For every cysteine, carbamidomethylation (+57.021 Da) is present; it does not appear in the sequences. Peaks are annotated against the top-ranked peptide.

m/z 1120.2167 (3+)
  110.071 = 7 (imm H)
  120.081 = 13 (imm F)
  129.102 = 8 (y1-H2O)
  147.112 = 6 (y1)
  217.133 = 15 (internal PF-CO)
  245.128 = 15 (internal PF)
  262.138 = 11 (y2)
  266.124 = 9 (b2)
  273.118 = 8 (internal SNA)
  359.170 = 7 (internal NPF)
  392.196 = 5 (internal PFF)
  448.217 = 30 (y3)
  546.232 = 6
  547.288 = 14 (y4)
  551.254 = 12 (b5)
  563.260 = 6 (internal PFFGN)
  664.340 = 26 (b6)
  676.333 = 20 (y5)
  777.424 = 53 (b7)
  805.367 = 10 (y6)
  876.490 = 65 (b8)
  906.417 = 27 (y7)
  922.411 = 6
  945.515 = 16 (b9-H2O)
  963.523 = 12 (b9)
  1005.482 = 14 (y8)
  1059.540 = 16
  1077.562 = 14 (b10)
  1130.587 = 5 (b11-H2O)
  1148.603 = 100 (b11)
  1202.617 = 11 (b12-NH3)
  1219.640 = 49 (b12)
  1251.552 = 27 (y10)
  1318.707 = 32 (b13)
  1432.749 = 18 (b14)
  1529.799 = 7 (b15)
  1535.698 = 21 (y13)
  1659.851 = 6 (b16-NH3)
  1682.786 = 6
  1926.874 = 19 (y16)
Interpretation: HQGIDILVSNAAVNPFFGNLMDVTEEVWDK 99%
Modifications: none
Formula: C151H228N38O47S
Calculated mass: 3357.6340 Da
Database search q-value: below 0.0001
Protein: Dehydrogenase/reductase SDR family member 4 (Dhrs4, Q99LB2)
Residues: 108-137
Observed mass: 3357.628 Da
Stretches of unproven order: H1-Q2, G3-D5, G18-L20, M21-D22

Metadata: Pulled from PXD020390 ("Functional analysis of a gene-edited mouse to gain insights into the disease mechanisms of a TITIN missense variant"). Biological source: Mus musculus. Proteolysis: trypsin. Source instrument: Q Exactive.